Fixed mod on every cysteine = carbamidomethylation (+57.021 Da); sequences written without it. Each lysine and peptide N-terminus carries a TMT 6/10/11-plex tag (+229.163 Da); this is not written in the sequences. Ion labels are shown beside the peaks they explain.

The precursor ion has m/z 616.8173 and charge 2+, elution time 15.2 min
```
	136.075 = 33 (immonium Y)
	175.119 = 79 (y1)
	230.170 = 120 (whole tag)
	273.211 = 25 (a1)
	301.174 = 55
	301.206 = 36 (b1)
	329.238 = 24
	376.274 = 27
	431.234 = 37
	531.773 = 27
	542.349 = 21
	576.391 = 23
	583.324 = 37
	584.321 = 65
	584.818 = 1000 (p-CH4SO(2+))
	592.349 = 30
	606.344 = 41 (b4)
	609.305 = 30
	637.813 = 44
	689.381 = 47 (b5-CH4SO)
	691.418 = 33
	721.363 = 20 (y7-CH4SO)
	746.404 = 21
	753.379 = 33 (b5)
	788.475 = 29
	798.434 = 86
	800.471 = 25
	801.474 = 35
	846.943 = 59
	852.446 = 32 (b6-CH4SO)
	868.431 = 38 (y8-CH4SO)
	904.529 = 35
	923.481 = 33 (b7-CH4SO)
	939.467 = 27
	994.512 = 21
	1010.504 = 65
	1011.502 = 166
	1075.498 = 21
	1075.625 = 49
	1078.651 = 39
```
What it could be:
1) AFSAM(ox)YAAR, probability 90%
Calculated monoisotopic mass: 1231.6222 Da
Precursor error: -1.8 ppm
Bonds covered: 4 of 8
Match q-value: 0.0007
From protein: Putative heat shock protein (CTHT_0055270, G0SBY8)
Position in protein: 508-516
Protein's organism: Chaetomium thermophilum
Observed mass: 1231.620 Da
Stretches of unproven order: F2-A4, Y6-A8

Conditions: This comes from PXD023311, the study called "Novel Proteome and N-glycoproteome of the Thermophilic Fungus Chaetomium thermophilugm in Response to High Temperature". In terms of species, the sample is from Thermochaetoides thermophila. Recorded for this sample: strain: CGMCC 3.17990; material: mycelium; medium: CCM medium; time: 3 days growth; temperature: 30, 50 and 55 °C mixed in one TMT set; fraction: 5. Digestion of the proteins employed trypsin. Fragmentation by HCD; spectra measured on Q Exactive Plus.